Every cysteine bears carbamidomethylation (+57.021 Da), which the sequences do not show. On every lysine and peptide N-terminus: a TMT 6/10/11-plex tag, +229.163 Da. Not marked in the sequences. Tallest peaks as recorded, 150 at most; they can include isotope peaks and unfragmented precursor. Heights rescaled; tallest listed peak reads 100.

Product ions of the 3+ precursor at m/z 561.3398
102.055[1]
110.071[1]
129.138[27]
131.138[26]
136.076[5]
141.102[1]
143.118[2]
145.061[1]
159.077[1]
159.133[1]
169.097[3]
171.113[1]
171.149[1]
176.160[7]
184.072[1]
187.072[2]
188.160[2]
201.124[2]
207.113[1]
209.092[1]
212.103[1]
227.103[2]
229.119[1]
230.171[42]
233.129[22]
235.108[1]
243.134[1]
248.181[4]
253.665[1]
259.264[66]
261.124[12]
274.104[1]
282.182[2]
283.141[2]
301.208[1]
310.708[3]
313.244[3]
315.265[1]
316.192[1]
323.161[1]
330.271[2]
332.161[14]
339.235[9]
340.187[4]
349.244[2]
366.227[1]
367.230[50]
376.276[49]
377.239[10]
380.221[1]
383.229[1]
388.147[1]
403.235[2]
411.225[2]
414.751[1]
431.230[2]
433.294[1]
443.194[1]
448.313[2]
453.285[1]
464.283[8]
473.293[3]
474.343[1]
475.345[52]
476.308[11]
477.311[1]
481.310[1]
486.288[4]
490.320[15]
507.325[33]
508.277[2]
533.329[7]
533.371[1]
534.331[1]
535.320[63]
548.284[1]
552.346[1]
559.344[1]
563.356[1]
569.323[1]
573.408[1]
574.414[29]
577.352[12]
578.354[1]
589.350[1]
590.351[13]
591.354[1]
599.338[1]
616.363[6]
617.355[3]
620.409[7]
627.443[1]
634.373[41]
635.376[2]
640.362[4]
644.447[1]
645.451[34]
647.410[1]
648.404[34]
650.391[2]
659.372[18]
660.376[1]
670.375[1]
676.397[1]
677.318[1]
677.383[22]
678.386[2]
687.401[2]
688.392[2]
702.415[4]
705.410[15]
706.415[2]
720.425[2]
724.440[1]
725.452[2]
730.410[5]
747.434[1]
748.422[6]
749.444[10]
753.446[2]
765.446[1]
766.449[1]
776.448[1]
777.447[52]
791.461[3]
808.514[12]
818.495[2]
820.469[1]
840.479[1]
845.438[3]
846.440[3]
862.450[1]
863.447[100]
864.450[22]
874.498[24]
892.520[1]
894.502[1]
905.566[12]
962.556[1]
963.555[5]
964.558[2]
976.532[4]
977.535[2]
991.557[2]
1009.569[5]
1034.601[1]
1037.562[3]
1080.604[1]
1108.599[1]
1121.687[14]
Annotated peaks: 102.06 imm. E | 110.07 imm. H | 129.14 reporter ion | 131.14 reporter ion | 136.08 imm. Y | 141.10 int PA-CO | 143.12 int AV-CO | 169.10 int PA | 171.11 int AV | 207.11 int YA-CO | 209.09 int EP-H2O | 227.10 int EP | 230.17 tag ion | 233.13 int PY-CO | 235.11 int YA | 243.13 int LE | 261.12 int PY | 282.18 int PAL | 332.16 int PYA | 339.24 a1 | 340.19 int LEP | 367.23 b1 | 376.28 y1 | 380.22 b5-H2O^2 | 411.23 int PALE | 431.23 int PYAV | 453.29 y6^2 | 464.28 b2 | 475.35 y2 | 507.33 a3 | 508.28 int PALEP | 535.32 b3 | 574.41 y3 | 620.41 a4 | 627.44 y4-H2O | 645.45 y4 | 648.40 b4 | 777.45 b5 | 808.51 y5 | 874.50 b6 | 905.57 y6 | 1009.57 a7 | 1034.60 y7 | 1037.56 b7 | 1080.60 a8 | 1108.60 b8
Top candidate: HPALEPYAVVK
Match probability: 0.99
Calculated monoisotopic mass: 1680.9969 Da
Precursor mass error: +0.4 ppm
Matched intensity: 56%
Source protein: Probable metallophosphoesterase YsnB (ysnB, P94559)
Taxon: Bacillus subtilis
Measured neutral mass: 1680.998 Da
Residues the ladder does not order: none

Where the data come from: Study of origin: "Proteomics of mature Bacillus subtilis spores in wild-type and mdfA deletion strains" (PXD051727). The sample is from Bacillus subtilis PY79. Proteins were digested with trypsin. Instrument: Orbitrap Fusion.